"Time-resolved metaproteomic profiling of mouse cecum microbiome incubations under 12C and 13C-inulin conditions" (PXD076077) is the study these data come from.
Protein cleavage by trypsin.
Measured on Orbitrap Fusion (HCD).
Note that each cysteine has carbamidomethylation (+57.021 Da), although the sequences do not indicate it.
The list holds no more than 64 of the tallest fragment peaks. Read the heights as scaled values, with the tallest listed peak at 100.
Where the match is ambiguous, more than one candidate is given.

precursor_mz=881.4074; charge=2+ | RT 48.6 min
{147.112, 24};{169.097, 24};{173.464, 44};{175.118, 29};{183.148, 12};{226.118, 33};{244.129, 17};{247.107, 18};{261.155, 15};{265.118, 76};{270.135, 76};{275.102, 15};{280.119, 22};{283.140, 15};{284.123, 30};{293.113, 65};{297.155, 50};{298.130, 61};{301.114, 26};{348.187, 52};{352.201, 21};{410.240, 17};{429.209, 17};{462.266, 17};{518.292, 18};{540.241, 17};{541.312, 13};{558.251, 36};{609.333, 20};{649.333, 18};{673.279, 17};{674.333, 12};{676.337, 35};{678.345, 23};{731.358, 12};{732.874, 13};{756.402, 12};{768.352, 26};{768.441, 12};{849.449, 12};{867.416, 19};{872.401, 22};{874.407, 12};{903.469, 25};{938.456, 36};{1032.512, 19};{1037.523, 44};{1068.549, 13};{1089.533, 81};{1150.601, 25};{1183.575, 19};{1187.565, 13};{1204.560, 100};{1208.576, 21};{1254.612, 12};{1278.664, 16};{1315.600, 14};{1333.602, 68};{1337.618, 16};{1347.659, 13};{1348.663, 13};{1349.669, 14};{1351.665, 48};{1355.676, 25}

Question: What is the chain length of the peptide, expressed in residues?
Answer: Its length is 16 residues.

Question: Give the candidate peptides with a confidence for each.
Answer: AGGDKEN(deam)GEFFFSVTR
Confidence: 99%

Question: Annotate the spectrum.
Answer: y10 (1204.560), y9 (1089.533), y11 (1333.602), b6 (558.251), y1 (175.118), b4 (301.114), y7 (903.469), p-H2O++ (872.401), y5 (609.333), y8 (1032.512), y4 (462.266), b5 (429.209), b6-H2O (540.241), b7 (673.279), y11-H2O (1315.600), y6 (756.402), y12++ (731.358)

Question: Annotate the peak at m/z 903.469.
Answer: That's y7 at m/z 903.469, in other words the last 7 residues (FFFSVTR), charge 1+.

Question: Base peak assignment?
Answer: What appears at m/z 1204.560 is y10, namely the last 10 residues (NGEFFFSVTR), charge 1+.